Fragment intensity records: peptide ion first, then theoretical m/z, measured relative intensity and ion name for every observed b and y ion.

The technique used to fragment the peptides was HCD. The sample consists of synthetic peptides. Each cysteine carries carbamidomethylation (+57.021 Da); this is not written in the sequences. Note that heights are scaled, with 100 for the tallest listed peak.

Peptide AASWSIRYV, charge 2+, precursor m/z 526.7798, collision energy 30
(981.515) 4 = y8
(910.478) 43 = y7
(823.446) 33 = y6
(772.410) 4 = b7
(637.367) 100 = y5
(550.335) 17 = y4
(468.240) 1 = b8++
(455.743) 3 = y7++
(437.251) 12 = y3
(412.227) 7 = y6++
(386.709) 1 = b7++
(281.150) 3 = y2
(230.114) 12 = b3
(143.081) 24 = b2
(118.086) 3 = y1

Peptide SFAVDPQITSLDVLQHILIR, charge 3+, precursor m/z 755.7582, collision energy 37
(1648.974) 2 = y14
(1520.916) 14 = y13
(1407.832) 41 = y12
(1306.784) 22 = y11
(1219.752) 13 = y10
(1106.668) 26 = y9
(991.641) 20 = y8
(931.031) 1 = y16++
(892.573) 20 = y7
(873.517) 10 = y15++
(824.991) 2 = y14++
(779.489) 20 = y6
(760.962) 6 = y13++
(704.420) 7 = y12++
(653.896) 5 = y11++
(651.430) 22 = y5
(610.380) 2 = y10++
(553.838) 2 = y9++
(520.240) 2 = b5
(514.371) 10 = y4
(496.324) 2 = y8++
(405.213) 4 = b4
(401.287) 16 = y3
(326.219) 2 = y5++
(306.145) 62 = b3
(288.203) 6 = y2
(235.108) 100 = b2
(175.119) 13 = y1

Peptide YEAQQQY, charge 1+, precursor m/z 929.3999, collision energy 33
(748.326) 7 = b6
(637.294) 7 = y5
(620.267) 30 = b5
(566.257) 6 = y4
(492.209) 28 = b4
(438.198) 15 = y3
(364.150) 29 = b3
(310.140) 28 = y2
(293.113) 100 = b2
(182.081) 43 = y1

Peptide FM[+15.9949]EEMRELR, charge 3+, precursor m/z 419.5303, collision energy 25
(555.258) 83 = y8++
(553.196) 2 = b4
(481.740) 100 = y7++
(424.154) 2 = b3
(417.246) 2 = y3
(417.219) 11 = y6++
(352.697) 26 = y5++
(295.111) 5 = b2
(288.203) 12 = y2
(175.119) 3 = y1

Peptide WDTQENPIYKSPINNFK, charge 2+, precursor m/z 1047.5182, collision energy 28
(1572.769) 9 = b13
(1563.817) 4 = y13
(1434.774) 23 = y12
(1362.632) 23 = b11
(1320.731) 90 = y11
(1275.600) 10 = b10
(1223.678) 8 = y10
(1147.505) 11 = b9
(1110.594) 47 = y9
(984.442) 17 = b8
(974.465) 14 = b16++
(954.479) 9 = y16++
(947.531) 42 = y8
(900.931) 3 = b15++
(896.965) 100 = y15++
(871.358) 9 = b7
(846.441) 11 = y14++
(819.436) 82 = y7
(782.412) 7 = y13++
(774.305) 41 = b6
(732.404) 71 = y6
(717.891) 20 = y12++
(660.869) 8 = y11++
(660.262) 29 = b5
(635.351) 4 = y5
(531.220) 14 = b4
(522.267) 42 = y4
(408.224) 23 = y3
(403.161) 10 = b3
(302.114) 12 = b2
(294.181) 16 = y2
(147.113) 3 = y1

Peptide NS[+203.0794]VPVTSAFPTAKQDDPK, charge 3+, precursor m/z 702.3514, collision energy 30
(1601.817) 24 = y15
(1405.696) 9 = y13
(1304.637) 9 = b11
(1217.616) 5 = y11
(1146.579) 13 = y10
(999.511) 32 = y9
(850.946) 9 = y16++
(801.399) 100 = b6
(730.373) 3 = y6
(703.352) 9 = y13++
(652.828) 2 = y12++
(602.278) 3 = y5
(474.219) 1 = y4
(359.193) 3 = y3
(244.166) 79 = y2
(147.113) 3 = y1